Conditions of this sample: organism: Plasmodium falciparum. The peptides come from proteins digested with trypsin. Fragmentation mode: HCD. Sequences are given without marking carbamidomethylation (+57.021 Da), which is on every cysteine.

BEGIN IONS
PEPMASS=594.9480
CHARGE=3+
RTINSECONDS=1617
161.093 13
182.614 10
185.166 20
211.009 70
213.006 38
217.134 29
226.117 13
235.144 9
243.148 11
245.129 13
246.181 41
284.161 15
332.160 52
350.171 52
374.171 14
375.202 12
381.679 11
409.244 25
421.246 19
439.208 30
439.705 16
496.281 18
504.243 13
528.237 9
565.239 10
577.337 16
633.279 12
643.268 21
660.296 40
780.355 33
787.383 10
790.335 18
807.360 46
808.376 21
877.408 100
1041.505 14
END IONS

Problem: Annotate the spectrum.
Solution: 877.408 [y_7], 807.360 [b_7], 660.296 [b_6], 780.355 [y_6], 439.208 [y_7++], 217.134 [PF-CO internal], 643.268 [b_6-NH3], 790.335 [b_7-NH3], 374.171 [PFE internal], 504.243 [y_4], 226.117 [b_2-NH3], 245.129 [PF internal], 375.202 [y_3], 633.279 [y_5], 243.148 [b_2], 381.679 [y_6-H2O++], 528.237 [b_5-H2O]

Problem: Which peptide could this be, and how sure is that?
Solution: NKSTDNFVPFEENNK (confidence 0.99)

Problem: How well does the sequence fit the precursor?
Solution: The calculated m/z comes out at 594.9480, for an error of +0.1 ppm.

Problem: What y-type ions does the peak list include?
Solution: y3, y4, y5, y6 and y7.